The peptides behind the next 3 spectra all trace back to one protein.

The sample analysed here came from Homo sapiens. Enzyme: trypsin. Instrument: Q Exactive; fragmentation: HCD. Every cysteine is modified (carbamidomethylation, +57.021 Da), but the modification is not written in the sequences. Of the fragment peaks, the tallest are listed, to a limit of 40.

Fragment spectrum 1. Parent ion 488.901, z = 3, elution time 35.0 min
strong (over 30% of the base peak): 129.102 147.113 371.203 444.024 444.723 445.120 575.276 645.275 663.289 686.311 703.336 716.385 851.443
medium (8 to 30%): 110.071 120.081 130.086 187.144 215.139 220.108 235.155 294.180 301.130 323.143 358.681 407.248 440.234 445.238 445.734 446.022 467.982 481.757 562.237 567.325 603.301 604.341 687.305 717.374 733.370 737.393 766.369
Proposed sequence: HYGGFTVQNEANK, probability 99%
Peaks accounted for:
- 147.113: y1 +K
- 575.276: y5
- 703.336: y6 +Q
- 301.130: b2 +HY
- 562.237: b5 +GGF
- 663.289: b6 +T
- 129.102: y1-H2O
- 130.086: y1-NH3
- 686.311: y6-NH3
- 645.275: b6-H2O
- 323.143: b6-H2O++
- 110.071: Imm-H
- 120.081: Imm-F

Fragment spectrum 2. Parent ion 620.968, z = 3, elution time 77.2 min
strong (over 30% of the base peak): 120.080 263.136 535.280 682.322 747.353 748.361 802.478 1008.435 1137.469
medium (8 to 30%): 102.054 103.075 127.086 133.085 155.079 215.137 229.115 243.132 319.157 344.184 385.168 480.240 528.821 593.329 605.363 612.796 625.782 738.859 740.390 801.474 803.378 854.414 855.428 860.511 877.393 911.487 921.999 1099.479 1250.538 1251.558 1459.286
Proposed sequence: GPTELLIEMEDWKGDK, probability 99%
Peaks accounted for:
- 319.157: y3 +GDK
- 748.361: y6 +DWK
- 877.393: y7 +E
- 1008.435: y8 +M
- 1137.469: y9 +E
- 625.782: y10++ +I
- 682.322: y11++ +L
- 738.859: y12++ +L
- 803.378: y13++ +E
- 155.079: b2 +GP
- 385.168: b4 +TE
- 480.240: b5-H2O
- 593.329: b6-H2O
- 127.086: a2
- 215.137: EL-CO internal
- 243.132: EL internal
- 102.054: Imm-E

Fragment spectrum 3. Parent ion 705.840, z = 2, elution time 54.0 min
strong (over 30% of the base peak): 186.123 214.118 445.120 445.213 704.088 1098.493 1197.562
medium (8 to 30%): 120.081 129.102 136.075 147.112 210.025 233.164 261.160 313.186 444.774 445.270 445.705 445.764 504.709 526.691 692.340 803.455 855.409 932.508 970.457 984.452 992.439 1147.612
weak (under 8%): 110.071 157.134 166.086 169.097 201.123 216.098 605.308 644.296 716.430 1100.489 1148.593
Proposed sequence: NVVNEYSSELEK, probability 99%
Peaks accounted for:
- 147.112: y1 +K
- 605.308: y5
- 692.340: y6 +S
- 855.409: y7 +Y
- 984.452: y8 +E
- 1098.493: y9 +N
- 1197.562: y10 +V
- 214.118: b2 +NV
- 313.186: b3 +V
- 129.102: y1-H2O
- 186.123: a2
- 136.075: Imm-Y

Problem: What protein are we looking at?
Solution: Fibrinogen beta chain (FGB, P02675).

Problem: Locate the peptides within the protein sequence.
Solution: NVVNEYSSELEK (167-178), GPTELLIEMEDWKGDK (336-351), HYGGFTVQNEANK (355-367).

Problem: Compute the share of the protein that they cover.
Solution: 8%, that is 41 of 491 residues.